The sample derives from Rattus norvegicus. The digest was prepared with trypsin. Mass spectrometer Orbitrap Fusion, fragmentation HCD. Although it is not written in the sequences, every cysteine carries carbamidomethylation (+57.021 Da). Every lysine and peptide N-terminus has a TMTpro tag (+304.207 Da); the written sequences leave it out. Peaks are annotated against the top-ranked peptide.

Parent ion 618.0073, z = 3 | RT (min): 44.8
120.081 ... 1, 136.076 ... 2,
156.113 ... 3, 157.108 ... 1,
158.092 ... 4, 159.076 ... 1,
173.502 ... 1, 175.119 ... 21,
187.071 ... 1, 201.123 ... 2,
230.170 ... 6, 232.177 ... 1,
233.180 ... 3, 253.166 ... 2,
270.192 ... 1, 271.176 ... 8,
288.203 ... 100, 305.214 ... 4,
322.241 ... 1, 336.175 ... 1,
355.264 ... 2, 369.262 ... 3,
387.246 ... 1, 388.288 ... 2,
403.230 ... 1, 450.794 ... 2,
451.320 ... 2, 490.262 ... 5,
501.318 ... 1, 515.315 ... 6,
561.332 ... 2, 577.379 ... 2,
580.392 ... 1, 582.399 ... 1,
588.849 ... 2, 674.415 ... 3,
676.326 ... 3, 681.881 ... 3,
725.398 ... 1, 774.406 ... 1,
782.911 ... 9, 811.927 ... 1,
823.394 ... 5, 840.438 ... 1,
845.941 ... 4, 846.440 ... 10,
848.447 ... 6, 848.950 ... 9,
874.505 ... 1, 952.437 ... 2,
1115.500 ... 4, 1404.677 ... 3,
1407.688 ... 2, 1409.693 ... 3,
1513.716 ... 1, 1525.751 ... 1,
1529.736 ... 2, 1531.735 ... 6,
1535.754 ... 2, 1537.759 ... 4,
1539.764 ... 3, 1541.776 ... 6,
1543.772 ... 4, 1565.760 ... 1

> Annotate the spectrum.
y(1)+ (175.119), y(2)+ (288.203), y(3)+ (403.230), y(4)+ (490.262), y(6)+ (676.326), y(7)+ (823.394), y(8)+ (952.437), y(9)+ (1115.500), b(1)++ (369.262), b(2)++ (450.794), b(3)++ (515.315), b(4)++ (588.849), b(6)++ (681.881), b(7)++ (725.398), b(8)++ (782.911), y(1)-H2O+ (157.108), y(1)-NH3+ (158.092), y(2)-H2O+ (270.192), y(2)-NH3+ (271.176), internal GE-CO (159.076), internal GE (187.071), immonium F (120.081), immonium Y (136.076), whole tag (305.214)

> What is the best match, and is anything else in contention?
* KYEFGESDLR: confident

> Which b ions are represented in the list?
b1, b2, b3, b4, b6, b7 and b8.

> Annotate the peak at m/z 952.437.
mz=952.437; ion=y(8)+; description=the last 8 residues (EFGESDLR), charge 1+

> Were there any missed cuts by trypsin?
The missed-cleavage count is 1, with no cut after K1.

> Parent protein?
Cytoplasmic dynein 1 heavy chain 1 (Dync1h1, P38650), residues 4202 to 4211.